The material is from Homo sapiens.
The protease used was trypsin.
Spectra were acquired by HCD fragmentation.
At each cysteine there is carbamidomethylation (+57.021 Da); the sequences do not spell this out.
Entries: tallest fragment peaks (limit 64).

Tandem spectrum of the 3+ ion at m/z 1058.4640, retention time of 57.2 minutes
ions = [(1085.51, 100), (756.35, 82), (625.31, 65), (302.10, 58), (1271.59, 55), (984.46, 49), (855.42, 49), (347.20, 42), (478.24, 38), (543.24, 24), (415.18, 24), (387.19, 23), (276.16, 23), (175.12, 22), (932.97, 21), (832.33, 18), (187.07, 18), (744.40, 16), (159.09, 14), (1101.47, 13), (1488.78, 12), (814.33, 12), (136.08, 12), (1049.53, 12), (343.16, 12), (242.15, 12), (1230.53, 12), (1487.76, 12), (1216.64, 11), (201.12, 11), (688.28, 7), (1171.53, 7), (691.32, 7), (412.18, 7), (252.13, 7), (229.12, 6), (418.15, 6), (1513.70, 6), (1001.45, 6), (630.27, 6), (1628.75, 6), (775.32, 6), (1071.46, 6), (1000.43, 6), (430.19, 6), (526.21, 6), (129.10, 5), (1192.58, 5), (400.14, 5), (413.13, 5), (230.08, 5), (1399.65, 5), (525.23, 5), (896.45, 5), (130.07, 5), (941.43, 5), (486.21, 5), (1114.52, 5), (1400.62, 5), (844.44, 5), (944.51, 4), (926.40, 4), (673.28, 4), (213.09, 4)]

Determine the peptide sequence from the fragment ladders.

Given a precursor m/z of 1058.4640 and a charge of 3+, the neutral mass equals 3172.370 Da.

y series, reading in from the C-terminus, initial value water plus a proton (19.018):
y1 175.12: +156.10 = R
y2 276.16: +101.04 = T
y3 347.20: +71.04 = A
y4 478.24: +131.04 = M
y5 625.31: +147.07 = F
y6 756.35: +131.04 = M
y7 855.42: +99.07 = V
y8 984.46: +129.04 = E
y9 1085.51: +101.05 = T
y10 1271.59: +186.08 = W
y11 1399.65: +128.06 = Q
y12 1513.70: +114.05 = N
Mass difference, last y ion to MH+: 1659.68 = residues not identified by this step

The b-ion series, read from the N-terminus, with a start of 1.007 (one proton):
b 187.07: +186.06 = a gap (could be W, or A + D, or E + G, in either order)
b 302.10: +115.03 = D
b 415.18: +113.08 = L/I
b 543.24: +128.06 = Q
b 630.27: +87.03 = S
b 832.33: +202.06 = a gap (could be A + M, or D + S, in either order)
b 1000.43: +168.10 = a gap (could be A + P, in either order)
b 1101.47: +101.04 = T

b 1101.47 plus y 1513.70 differs from the neutral mass plus two protons by 559.21 = residues not identified by this step

Result: [186.06]DLQS[202.06][168.10]T[559.21]NQWTEVMFMATR, incomplete where a mass is shown. L stands for leucine or isoleucine, which have the same mass.

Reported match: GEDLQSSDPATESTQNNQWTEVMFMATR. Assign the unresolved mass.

186.06: GE, 186.064 by calculation
202.06: SD, 202.059 by calculation
168.10: PA, 168.090 by calculation
559.21: ESTQN, 559.224 by calculation
Calculated mass 3172.371 Da; observed 3172.370 Da.

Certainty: very strong, 99%
Peak annotations:
175.12,y1
276.16,y2
347.20,y3
478.24,y4
625.31,y5
756.35,y6
855.42,y7
984.46,y8
1085.51,y9
1271.59,y10
1399.65,y11
1513.70,y12
1171.53,y20++
187.07,b2
302.10,b3
415.18,b4
543.24,b5
630.27,b6
832.33,b8
1000.43,b10
1101.47,b11
691.32,y11-H2O++
525.23,b5-H2O
526.21,b5-NH3
814.33,b8-H2O
387.19,a4
201.12,internal DL-CO
213.09,internal DP
229.12,internal DL
242.15,internal LQ
418.15,internal QSSD
486.21,internal EDLQ
159.09,imm(W)